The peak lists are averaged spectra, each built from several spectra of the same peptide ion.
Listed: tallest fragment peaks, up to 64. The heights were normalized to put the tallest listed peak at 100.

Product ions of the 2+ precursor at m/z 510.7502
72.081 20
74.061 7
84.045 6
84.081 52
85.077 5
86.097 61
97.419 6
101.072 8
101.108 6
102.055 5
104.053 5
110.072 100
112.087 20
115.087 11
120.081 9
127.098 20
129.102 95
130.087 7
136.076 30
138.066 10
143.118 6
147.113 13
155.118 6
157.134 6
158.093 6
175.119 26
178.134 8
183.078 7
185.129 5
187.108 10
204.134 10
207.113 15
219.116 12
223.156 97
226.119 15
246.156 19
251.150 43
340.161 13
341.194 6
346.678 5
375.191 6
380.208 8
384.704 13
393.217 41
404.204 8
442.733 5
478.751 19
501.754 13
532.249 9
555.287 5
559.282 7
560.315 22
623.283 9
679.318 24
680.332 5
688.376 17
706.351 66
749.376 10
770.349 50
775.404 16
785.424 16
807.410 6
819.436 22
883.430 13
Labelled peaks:
y(1)	175.119
y(2)	246.156
y(5)	623.283
y(6)	770.349
y(7)	883.430
b(2)	251.150
y(1)-NH3	158.093
y(5)-CH4SO	559.282
y(6)-CH4SO	706.351
y(7)-CH4SO	819.436
b(3)-H2O	380.208
a(2)	223.156
precursor-CH4SO++	478.751
imm T	74.061
imm E-H2O	84.045
imm L/I	86.097
imm E	102.055
imm M	104.053
imm H	110.072
imm R-NH3	112.087
imm F	120.081
Proposed peptide: HIFTEM[Oxidation]AR
Conf.: 0.99
Could also be: n/a
PTMs: oxidation on M6
Elemental formula: C44H69N13O13S
Calculated monoisotopic mass: 1019.4859 Da
Backbone bonds with an ion: 5 of 7
Taxon: Escherichia coli

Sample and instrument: The sample material stems from Escherichia coli. Fragmentation = HCD.